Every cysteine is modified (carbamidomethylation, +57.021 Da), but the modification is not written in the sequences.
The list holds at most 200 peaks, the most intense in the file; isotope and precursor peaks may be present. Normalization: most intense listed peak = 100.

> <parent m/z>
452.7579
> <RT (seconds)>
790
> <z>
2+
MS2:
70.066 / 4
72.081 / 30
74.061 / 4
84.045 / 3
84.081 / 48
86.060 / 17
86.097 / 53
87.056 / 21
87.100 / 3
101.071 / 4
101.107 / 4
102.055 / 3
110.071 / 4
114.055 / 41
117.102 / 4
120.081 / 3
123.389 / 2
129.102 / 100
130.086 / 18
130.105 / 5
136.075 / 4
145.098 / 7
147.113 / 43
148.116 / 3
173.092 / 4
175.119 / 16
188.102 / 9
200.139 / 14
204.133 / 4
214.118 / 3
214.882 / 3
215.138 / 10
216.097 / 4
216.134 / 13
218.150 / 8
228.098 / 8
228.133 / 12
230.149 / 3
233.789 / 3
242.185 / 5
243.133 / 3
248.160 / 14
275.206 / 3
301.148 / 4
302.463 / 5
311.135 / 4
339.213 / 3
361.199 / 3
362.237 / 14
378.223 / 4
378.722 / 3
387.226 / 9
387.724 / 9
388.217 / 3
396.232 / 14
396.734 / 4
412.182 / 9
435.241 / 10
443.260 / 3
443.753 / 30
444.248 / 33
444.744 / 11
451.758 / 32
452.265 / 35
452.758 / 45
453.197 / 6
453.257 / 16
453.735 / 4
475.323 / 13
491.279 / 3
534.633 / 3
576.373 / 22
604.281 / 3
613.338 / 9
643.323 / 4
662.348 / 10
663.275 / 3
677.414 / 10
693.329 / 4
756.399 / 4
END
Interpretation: [Acetyl]-ANTTISKK
Estimated confidence: confident
Theoretical neutral mass: 903.5025 Da
Bonds covered: 7 of 7
Protein's organism: Nasonia vitripennis
Marked peaks: 147.113 (y(1)); 275.206 (y(2)); 362.237 (y(3)); 475.323 (y(4)); 576.373 (y(5)); 677.414 (y(6)); 339.213 (y(6) 2+); 396.232 (y(7) 2+); 114.055 (b(1)); 228.098 (b(2)); 129.102 (y(1)-H2O); 130.086 (y(1)-NH3); 387.226 (y(7)-H2O 2+); 387.724 (y(7)-NH3 2+); 311.135 (b(3)-H2O); 412.182 (b(4)-H2O); 86.060 (a(1)); 301.148 (a(3)); 443.753 (p-H2O 2+); 444.248 (p-NH3 2+); 452.758 (p 2+); 188.102 (internal NT-CO); 215.138 (internal TI); 216.097 (internal NT); 216.134 (internal SK); 74.061 (Imm-T); 84.081 (Imm-K-NH3); 86.097 (Imm-L/I); 87.056 (Imm-N); 101.107 (Imm-K); 87.100 (Imm-L/I iso1); 130.105 (y(1)-H2O iso1); 148.116 (y(1) iso1); 396.734 (y(7) 2+ iso1); 453.257 (p 2+ iso1)

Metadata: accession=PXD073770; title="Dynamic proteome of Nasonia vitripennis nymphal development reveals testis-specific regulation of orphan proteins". The biological material was derived from Nasonia vitripennis. Digestion was done with trypsin. MS/MS acquired on Q Exactive HF.